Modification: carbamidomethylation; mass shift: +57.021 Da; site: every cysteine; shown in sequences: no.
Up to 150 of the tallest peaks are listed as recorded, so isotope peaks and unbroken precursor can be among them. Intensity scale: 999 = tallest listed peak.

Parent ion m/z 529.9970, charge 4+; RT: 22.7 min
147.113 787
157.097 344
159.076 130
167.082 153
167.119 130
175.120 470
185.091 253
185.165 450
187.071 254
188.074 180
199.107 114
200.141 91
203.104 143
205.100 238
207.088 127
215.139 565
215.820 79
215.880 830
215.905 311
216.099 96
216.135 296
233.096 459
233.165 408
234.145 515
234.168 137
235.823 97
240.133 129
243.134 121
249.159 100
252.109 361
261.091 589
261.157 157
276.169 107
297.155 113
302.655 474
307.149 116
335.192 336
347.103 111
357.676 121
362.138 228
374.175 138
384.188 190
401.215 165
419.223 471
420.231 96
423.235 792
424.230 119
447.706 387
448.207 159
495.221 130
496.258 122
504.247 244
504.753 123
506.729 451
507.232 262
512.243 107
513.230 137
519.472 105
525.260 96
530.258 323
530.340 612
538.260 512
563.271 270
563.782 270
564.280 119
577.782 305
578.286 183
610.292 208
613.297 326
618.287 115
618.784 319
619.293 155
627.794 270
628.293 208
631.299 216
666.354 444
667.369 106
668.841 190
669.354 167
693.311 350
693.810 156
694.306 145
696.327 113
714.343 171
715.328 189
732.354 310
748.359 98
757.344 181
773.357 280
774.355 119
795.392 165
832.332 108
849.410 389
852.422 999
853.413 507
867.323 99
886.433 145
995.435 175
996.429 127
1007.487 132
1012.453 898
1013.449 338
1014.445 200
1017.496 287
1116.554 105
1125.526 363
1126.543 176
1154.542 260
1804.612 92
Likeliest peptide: KGESQTTMEICGEKDFTR (confidence 99%)
Modified residues: only the fixed ones; Formula: C86H141N25O33S2; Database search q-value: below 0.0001; From protein: T-complex protein 1 subunit gamma (EmuJ_000872100, A0A068YCU0); Protein positions: 249-266; Organism: Echinococcus multilocularis; Neutral mass: 2115.959 Da; Residues whose order the peaks leave open: K1-T6
Peaks accounted for:
175.120,y1
276.169,y2
297.155,b3-H2O
307.149,b6-H2O 2+
347.103,int CGE
357.676,b7-H2O 2+
362.138,int TME
374.175,int MEI
384.188,b4-H2O
423.235,y3
506.729,y8 2+
507.232,y8 2+ isotope
512.243,b5-H2O
513.230,b5-NH3
538.260,y4
563.271,y9 2+
613.297,b6-H2O
618.784,y10-H2O 2+
627.794,y10 2+
628.293,y10 2+ isotope
631.299,b6
666.354,y5
693.311,y11 2+
693.810,y11 2+ isotope
694.306,y11 2+ 2nd isotope
714.343,b7-H2O
715.328,b7-NH3
732.354,b7
795.392,y6
852.422,y7
995.435,y8-NH3
1012.453,y8
1013.449,y8 isotope
1014.445,y8 2nd isotope
1125.526,y9

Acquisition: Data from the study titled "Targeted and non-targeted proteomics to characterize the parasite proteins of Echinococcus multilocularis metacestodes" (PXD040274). The material is from Echinococcus multilocularis. Conditions of this sample: material: metacestode vesicle tissue; method: nanoLC C18, Q Exactive, data-dependent label-free. Proteolysis was carried out with trypsin. Fragmentation used: HCD.